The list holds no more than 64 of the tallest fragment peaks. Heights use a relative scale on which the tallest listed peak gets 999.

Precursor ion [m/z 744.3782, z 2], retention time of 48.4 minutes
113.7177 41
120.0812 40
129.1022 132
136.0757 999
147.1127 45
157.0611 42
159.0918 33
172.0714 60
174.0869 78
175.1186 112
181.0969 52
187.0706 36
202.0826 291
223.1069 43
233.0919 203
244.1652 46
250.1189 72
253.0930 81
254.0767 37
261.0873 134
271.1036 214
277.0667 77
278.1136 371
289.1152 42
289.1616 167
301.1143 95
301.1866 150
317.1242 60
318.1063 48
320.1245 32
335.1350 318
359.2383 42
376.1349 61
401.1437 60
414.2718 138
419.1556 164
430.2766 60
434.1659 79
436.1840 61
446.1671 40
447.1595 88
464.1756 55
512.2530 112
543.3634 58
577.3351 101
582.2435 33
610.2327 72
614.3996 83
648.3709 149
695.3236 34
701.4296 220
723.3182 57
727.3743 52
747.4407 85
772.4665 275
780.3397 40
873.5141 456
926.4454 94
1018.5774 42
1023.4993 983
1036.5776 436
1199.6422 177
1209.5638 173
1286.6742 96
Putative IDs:
1. NSSYYTASALAAIR (firm)
Chemical formula: C65H102N18O22 | Monoisotopic mass: 1486.7416 Da | Explained intensity: 42%
Ion assignments:
113.7177 41 n/a
120.0812 40 n/a
129.1022 132 n/a
136.0757 999 imm. Y
147.1127 45 n/a
157.0611 42 n/a
159.0918 33 n/a
172.0714 60 n/a
174.0869 78 a2
175.1186 112 y1
181.0969 52 n/a
187.0706 36 n/a
202.0826 291 b2
223.1069 43 n/a
233.0919 203 n/a
244.1652 46 n/a
250.1189 72 n/a
253.0930 81 n/a
254.0767 37 n/a
261.0873 134 n/a
271.1036 214 b3-H2O
277.0667 77 n/a
278.1136 371 n/a
289.1152 42 b3
289.1616 167 n/a
301.1143 95 n/a
301.1866 150 n/a
317.1242 60 n/a
318.1063 48 n/a
320.1245 32 n/a
335.1350 318 n/a
359.2383 42 y3
376.1349 61 n/a
401.1437 60 n/a
414.2718 138 n/a
419.1556 164 n/a
430.2766 60 y4
434.1659 79 b4-H2O
436.1840 61 n/a
446.1671 40 n/a
447.1595 88 n/a
464.1756 55 n/a
512.2530 112 n/a
543.3634 58 y5
577.3351 101 n/a
582.2435 33 n/a
610.2327 72 n/a
614.3996 83 y6
648.3709 149 n/a
695.3236 34 n/a
701.4296 220 y7
723.3182 57 n/a
727.3743 52 n/a
747.4407 85 n/a
772.4665 275 y8
780.3397 40 n/a
873.5141 456 y9
926.4454 94 n/a
1018.5774 42 n/a
1023.4993 983 n/a
1036.5776 436 y10
1199.6422 177 y11
1209.5638 173 n/a
1286.6742 96 y12

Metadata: Species sampled: Maribacter sp. MAR_2009_72. Cells pelleted, bead-beating lysis, short SDS-PAGE run, in-gel trypsin digestion, C18 desalting; EASY-nLC 1200 with self-packed C18 column, 85 min gradient, Q Exactive HF data-dependent top 15 acquisition, label-free quantification. Proteolysis: trypsin. Acquisition details: instrument Q Exactive HF, fragmentation HCD.